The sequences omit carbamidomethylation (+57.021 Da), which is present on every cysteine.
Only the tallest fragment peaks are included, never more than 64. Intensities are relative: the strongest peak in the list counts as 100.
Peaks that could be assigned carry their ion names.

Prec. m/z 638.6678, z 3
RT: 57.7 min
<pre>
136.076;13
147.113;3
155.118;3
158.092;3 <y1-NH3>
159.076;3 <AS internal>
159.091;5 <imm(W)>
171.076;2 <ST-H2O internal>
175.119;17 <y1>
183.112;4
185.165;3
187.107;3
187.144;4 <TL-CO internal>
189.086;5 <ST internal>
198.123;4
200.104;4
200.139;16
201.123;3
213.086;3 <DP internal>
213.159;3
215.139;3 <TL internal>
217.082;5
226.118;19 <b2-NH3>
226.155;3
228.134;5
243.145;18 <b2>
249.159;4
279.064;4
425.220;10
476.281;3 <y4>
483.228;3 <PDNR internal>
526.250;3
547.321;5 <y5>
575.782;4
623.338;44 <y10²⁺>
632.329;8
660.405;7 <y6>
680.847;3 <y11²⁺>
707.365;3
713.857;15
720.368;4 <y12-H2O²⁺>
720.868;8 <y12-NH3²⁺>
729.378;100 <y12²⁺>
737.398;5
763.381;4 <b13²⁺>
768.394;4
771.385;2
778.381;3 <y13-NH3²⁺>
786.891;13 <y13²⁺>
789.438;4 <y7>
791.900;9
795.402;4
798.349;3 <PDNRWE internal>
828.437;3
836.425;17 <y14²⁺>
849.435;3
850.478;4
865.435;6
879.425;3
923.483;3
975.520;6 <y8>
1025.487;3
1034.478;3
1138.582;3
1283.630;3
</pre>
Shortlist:
#1 AK[Carbamyl]VDPDNRWELASTLR: good
Chemical formula: C82H132N26O27 | Calculated mass: 1912.9755 Da | Precursor mass error: +3.2 ppm | Intensity explained: 63% | Bonds covered: 12 of 15 | Stretches of unproven order: A1-K2, N7-R8, T14-L15

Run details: Taxonomy: Dreissena polymorpha. Peptides were produced with trypsin as the protease. Data were collected on Q Exactive.